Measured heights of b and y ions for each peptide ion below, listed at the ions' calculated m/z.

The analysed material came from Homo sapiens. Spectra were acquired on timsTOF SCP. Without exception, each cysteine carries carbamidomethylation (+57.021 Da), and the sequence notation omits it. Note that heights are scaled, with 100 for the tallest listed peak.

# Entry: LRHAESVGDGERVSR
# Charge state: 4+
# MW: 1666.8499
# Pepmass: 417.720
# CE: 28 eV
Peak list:
407.251 -- 100 <b3>
352.196 -- 60 <y6++>
438.220 -- 52 <y8++>
409.709 -- 51 <y7++>
818.411 -- 47 <y7>
531.270 -- 36 <y10++>
361.219 -- 34 <y3>
875.433 -- 34 <y8>
595.792 -- 31 <y11++>
487.754 -- 31 <y9++>
262.151 -- 29 <y2>
304.169 -- 29 <b5++>
270.192 -- 28 <b2>
607.331 -- 27 <b5>
347.685 -- 25 <b6++>
694.363 -- 24 <b6>
478.288 -- 21 <b4>
//

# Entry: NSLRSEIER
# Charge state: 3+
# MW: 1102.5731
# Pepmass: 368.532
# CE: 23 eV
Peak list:
451.756 -- 100 <y7++>
417.246 -- 81 <y3>
495.272 -- 60 <y8++>
304.162 -- 51 <y2>
395.214 -- 43 <y6++>
633.320 -- 27 <y5>
546.288 -- 24 <y4>
273.648 -- 4 <y4++>
//

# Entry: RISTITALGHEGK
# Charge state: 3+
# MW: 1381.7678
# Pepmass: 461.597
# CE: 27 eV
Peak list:
458.272 -- 100 <b4>
264.132 -- 63 <y5++>
640.341 -- 62 <y6>
527.257 -- 60 <y5>
812.426 -- 45 <y8>
571.356 -- 40 <b5>
357.224 -- 39 <b3>
672.404 -- 35 <b6>
470.236 -- 33 <y4>
743.441 -- 30 <b7>
711.378 -- 15 <y7>
//

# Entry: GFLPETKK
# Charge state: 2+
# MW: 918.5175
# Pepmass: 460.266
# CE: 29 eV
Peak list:
275.208 -- 100 <y2>
376.255 -- 100 <y3>
715.435 -- 100 <y6>
602.351 -- 90 <y5>
773.419 -- 82 <b7>
505.298 -- 35 <y4>
//

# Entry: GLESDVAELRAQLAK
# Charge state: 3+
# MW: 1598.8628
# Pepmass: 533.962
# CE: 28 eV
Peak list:
650.865 -- 100 <y12++>
549.835 -- 81 <y10++>
715.386 -- 73 <y13++>
607.349 -- 50 <y11++>
464.782 -- 49 <y8++>
502.214 -- 37 <b5>
500.301 -- 36 <y9++>
331.234 -- 35 <y3>
999.595 -- 26 <y9>
601.283 -- 25 <b6>
400.261 -- 13 <y7++>
928.557 -- 8 <y8>
//